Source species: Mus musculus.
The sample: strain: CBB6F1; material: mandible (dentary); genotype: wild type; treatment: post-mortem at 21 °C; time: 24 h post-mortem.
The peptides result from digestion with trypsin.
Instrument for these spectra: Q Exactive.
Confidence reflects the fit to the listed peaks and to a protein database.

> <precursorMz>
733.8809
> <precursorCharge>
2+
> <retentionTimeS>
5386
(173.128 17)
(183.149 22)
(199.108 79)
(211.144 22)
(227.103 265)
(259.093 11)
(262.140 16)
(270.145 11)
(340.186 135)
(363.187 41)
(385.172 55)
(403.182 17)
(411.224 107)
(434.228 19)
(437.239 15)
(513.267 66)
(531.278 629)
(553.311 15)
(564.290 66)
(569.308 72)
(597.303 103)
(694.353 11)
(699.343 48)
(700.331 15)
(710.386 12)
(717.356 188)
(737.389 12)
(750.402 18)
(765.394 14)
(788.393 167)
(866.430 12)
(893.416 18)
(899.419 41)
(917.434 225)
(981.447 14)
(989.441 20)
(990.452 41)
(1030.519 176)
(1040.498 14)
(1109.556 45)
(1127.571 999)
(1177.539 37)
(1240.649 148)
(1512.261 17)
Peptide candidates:
#1 PELPLEAWPATDK - almost certain
Modified residues: none; Mass error: +1.3 ppm; Bonds covered: 10 of 12; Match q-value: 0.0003; From protein: Amelogenin, X isoform (Amelx, P63277); Protein positions: 191-203; Taxon: Mus musculus; Observed mass: 1465.747 Da; Termini: one end was not made by the enzyme
Annotated peaks:
1127.571: y10
531.278: y5
227.103: b2
917.434: y8
717.356: y6
1030.519: y9
788.393: y7
1240.649: y11
340.186: b3
411.224: internal PLEA
597.303: internal PLEAW
199.108: a2
564.290: y10^2
513.267: y5-18
385.172: internal PATD
699.343: y6-18
1109.556: y10-18
363.187: y3
899.419: y8-18
211.144: internal LP
183.149: internal LP-28
434.228: y4
750.402: b7
262.140: y2
700.331: y6-17
437.239: b4
694.353: internal PLEAWP
270.145: internal PAT